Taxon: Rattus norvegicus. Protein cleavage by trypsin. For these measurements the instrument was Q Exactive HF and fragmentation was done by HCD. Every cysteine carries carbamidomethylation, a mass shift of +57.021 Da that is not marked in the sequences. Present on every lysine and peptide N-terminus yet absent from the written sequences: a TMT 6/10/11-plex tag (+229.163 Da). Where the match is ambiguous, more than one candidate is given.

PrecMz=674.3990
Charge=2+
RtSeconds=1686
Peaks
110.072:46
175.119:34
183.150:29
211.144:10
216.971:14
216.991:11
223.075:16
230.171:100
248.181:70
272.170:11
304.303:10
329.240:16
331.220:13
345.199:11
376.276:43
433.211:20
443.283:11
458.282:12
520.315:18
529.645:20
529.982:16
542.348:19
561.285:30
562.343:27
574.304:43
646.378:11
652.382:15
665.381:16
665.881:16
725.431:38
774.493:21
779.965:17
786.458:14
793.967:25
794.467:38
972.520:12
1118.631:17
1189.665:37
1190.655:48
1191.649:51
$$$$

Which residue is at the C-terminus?
The residue is lysine (K).

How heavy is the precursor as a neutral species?
The neutral mass is 1346.783 Da, from (m/z − 1.00728) × 2.

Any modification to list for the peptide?
None to report.

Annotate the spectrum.
ion	m/z
y1	376.276
y3	562.343
y5	774.493
b1	331.220
b3	574.304
b5	786.458
b7	972.520
p-NH3²⁺	665.881
cleaved tag	230.171

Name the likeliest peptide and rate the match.
TQDVLGEK 0.98

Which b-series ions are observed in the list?
b1, b3, b5 and b7.

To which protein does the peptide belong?
RCG46746 (rCG_46746, A6IX71), residues 53 to 60.

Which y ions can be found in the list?
y1, y3 and y5.

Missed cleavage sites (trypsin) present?
None present.